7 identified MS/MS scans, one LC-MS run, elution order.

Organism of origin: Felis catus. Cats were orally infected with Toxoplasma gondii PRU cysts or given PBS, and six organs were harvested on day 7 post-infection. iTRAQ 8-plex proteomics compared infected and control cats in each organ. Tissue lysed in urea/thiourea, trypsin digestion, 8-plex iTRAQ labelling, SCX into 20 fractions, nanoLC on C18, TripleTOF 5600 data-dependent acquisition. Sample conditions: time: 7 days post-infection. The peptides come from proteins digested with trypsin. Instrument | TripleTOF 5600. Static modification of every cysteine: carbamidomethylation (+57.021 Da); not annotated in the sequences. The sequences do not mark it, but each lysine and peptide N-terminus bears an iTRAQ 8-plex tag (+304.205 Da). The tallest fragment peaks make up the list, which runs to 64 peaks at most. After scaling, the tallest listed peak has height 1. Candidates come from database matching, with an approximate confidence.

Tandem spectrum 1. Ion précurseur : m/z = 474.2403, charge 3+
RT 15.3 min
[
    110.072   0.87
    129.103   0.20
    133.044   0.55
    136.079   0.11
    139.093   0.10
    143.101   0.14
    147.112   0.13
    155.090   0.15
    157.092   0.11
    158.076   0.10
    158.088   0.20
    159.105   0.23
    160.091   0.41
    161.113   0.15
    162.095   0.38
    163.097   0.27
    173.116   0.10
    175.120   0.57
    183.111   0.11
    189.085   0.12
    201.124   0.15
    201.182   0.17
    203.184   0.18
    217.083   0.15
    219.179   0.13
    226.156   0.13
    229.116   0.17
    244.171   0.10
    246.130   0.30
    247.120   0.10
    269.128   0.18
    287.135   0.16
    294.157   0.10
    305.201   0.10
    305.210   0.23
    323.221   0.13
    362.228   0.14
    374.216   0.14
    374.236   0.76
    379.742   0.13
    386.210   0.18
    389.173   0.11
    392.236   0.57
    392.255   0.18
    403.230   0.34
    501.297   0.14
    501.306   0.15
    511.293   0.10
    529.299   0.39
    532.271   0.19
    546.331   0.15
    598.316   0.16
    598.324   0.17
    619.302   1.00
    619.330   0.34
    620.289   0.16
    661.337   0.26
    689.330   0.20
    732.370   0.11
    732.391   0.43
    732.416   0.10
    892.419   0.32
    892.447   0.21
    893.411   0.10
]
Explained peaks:
110.07	Imm-H
133.04	Imm-C(cam)
175.12	y1+
287.14	y2-NH3+
305.21	intact tag
386.21	y3-NH3+
403.23	y3+
501.31	a2+
511.29	b2-H2O+
529.30	b2+
532.27	y4+
619.30	y5+
661.34	a3+
689.33	b3+
732.39	y6+
892.42	y7+
Candidates, best first:
#1 SHCISEVER | 99%

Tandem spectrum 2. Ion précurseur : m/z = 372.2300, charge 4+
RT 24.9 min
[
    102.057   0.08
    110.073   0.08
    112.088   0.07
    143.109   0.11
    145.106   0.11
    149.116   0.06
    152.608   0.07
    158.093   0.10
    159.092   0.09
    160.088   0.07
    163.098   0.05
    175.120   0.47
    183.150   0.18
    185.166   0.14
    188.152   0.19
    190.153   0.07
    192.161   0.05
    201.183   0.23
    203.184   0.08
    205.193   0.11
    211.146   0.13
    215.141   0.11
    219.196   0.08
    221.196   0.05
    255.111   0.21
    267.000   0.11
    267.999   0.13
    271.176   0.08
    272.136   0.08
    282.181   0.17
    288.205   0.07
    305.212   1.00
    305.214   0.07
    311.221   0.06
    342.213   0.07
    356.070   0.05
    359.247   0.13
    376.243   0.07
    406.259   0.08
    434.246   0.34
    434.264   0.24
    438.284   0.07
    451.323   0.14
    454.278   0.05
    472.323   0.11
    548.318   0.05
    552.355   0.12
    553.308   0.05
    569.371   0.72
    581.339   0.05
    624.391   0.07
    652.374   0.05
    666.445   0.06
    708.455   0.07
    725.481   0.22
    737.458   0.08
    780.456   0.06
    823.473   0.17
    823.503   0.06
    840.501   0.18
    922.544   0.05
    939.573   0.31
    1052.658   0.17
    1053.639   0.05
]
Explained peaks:
112.09	Imm-R-NH3
158.09	y1-NH3+
175.12	y1+
271.18	y2-NH3+
282.18	int PLA
288.21	y2+
305.21	intact tag
342.21	y3-NH3+
406.26	a1+
434.26	b1+
438.28	int RPLA
472.32	y4+
552.36	y5-NH3+
569.37	y5+
708.46	y6-NH3+
725.48	y6+
823.47	y7-NH3+
840.50	y7+
922.54	y8-NH3+
939.57	y8+
1052.66	y9+
Candidates, best first:
#1 ELVDRPLALR | 99%

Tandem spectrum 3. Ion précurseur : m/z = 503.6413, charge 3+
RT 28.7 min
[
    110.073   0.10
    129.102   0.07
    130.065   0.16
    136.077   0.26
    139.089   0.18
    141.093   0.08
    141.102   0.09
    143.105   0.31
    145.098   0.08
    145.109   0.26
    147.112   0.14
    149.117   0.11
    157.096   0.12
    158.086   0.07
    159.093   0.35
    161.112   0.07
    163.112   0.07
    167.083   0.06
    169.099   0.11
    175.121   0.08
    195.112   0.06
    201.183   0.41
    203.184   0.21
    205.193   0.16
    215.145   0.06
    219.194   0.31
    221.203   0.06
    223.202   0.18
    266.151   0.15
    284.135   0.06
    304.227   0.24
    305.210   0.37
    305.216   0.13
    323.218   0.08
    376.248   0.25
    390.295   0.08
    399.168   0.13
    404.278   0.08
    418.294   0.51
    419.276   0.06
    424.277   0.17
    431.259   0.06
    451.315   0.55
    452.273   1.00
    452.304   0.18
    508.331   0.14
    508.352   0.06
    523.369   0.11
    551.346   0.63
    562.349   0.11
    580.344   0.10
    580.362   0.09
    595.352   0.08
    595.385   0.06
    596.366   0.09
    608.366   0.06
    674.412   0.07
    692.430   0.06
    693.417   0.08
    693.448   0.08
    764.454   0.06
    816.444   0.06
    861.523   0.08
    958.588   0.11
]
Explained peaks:
305.21	intact tag
424.28	a1+
451.32	y1+
452.27	b1+
551.35	b2+
562.35	y2-H2O+
580.36	y2+
693.45	y3+
861.52	y5+
958.59	y6+
Candidates, best first:
#1 FVPPALEK | 90%

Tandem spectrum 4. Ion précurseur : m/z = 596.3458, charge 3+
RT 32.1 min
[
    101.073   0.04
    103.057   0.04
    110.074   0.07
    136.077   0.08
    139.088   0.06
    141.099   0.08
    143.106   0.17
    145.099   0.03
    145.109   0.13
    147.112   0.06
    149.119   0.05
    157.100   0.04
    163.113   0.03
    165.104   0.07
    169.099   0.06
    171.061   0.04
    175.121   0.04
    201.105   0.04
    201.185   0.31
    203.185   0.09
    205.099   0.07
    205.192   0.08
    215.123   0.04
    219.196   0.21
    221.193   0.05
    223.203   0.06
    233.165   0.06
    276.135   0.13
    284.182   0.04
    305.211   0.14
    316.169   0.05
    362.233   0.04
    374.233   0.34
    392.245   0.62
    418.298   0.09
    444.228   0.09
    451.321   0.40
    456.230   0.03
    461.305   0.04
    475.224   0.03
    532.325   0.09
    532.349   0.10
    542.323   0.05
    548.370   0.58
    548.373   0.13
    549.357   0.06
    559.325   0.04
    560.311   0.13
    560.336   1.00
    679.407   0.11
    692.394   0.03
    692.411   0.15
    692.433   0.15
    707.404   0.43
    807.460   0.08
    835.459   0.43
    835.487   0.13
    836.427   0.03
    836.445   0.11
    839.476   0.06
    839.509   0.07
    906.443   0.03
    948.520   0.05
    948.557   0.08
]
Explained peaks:
101.07	Imm-Q
169.10	int PA
205.10	int FG
276.14	int FQ
305.21	intact tag
392.25	b1+
444.23	int PAFQ
451.32	y1+
461.31	a2+
532.35	a3+
542.32	b3-H2O+
548.37	y2+
560.34	b3+
679.41	a4+
692.43	y4+
707.40	b4+
835.46	b5+
839.51	y5+
948.56	b6+
Candidates, best first:
#1 SPAFQLFGSPK | 99%

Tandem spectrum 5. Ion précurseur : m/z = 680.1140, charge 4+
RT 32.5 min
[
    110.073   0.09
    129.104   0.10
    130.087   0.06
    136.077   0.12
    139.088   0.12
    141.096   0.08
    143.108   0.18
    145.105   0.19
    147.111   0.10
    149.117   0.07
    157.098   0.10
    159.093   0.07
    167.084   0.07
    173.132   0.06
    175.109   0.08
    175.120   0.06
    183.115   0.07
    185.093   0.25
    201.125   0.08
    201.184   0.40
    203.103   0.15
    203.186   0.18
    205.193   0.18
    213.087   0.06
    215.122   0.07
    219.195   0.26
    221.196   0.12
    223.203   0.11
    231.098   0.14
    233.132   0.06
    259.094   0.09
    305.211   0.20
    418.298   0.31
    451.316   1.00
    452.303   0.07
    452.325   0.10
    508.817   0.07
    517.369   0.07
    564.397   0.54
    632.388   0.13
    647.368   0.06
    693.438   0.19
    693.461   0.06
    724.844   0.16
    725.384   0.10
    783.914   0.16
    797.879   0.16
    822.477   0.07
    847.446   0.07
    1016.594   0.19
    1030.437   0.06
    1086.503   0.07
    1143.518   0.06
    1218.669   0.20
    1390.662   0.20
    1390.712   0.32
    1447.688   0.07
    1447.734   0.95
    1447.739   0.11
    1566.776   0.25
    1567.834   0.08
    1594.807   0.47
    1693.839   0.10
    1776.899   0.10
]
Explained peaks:
175.11	int TT-CO
185.09	int TT-H2O
203.10	int TT
213.09	int TE-H2O
231.10	int TE
259.09	int EE
305.21	intact tag
418.30	b1+
451.32	y1+
517.37	b2+
564.40	y2+
632.39	b3+
693.44	y3+
822.48	y4+
847.45	b13++
1016.59	b6+
1218.67	b8+
1390.71	b10+
1447.73	b11+
1594.81	b12+
1693.84	b13+
1776.90	b14-H2O+
Candidates, best first:
#1 IVDRIDSDGDGFVTTEELK | 99%

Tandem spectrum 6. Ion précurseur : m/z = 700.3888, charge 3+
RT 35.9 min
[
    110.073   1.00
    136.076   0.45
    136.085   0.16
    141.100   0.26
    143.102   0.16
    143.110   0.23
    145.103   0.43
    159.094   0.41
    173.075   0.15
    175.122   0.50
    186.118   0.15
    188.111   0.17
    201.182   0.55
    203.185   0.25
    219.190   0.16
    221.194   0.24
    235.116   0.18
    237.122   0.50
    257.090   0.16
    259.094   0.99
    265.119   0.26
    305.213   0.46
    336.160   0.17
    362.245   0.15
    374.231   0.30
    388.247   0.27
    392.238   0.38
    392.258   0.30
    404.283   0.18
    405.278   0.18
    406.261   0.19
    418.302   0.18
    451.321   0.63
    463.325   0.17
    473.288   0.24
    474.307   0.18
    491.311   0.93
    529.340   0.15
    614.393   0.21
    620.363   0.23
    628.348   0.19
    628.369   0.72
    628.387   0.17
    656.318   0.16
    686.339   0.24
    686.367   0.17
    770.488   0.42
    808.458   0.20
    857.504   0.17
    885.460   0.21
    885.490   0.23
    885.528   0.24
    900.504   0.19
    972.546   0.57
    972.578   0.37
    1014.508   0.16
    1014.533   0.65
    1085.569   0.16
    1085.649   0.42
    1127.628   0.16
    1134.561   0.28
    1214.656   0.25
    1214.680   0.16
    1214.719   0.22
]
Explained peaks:
110.07	Imm-H
159.09	Imm-W
175.12	y1+
305.21	intact tag
392.24	b1+
463.33	a2+
491.31	b2+
529.34	y4+
628.37	b3+
770.49	y6+
885.49	b5+
885.53	y7+
972.55	y8+
1014.53	b6+
1085.65	y9+
1127.63	b7+
1214.66	b8+
1214.68	y10+
Candidates, best first:
#1 SVHAWEISDQLLQIR | 99%

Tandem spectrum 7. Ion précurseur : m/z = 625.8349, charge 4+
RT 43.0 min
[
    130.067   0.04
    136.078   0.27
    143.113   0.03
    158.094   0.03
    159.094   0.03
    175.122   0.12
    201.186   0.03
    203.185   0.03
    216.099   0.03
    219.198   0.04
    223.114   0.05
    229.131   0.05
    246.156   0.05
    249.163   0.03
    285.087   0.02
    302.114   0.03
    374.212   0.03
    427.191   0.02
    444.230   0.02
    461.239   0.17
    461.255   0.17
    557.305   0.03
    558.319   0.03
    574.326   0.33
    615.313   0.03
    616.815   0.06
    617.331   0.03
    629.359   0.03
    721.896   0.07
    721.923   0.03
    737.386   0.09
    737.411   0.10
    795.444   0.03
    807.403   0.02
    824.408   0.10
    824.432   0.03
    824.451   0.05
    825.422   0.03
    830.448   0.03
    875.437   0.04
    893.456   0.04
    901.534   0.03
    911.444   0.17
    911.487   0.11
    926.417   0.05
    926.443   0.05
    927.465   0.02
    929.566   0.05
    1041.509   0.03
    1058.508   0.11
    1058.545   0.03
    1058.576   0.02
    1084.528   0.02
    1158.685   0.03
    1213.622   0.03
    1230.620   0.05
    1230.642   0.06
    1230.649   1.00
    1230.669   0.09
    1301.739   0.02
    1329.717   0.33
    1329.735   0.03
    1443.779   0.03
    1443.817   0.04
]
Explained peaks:
136.08	Imm-Y
158.09	y1-NH3+
159.09	Imm-W
175.12	y1+
216.10	int SQ
229.13	y2-NH3+
246.16	y2+
302.11	int WD
374.21	y3+
461.26	y4+
557.31	y5-NH3+
558.32	b7++
574.33	y5+
629.36	b3-NH3+
721.90	b10++
737.39	y6+
795.44	b11++
807.40	y7-NH3+
824.43	y7+
830.45	b12-NH3++
893.46	y8-H2O+
911.44	y8+
1041.51	y9-NH3+
1058.51	y9+
1213.62	b8-NH3+
1230.65	b8+
1329.72	b9+
Candidates, best first:
#1 GQRPSVWDVLFSSYLSQAR | 99%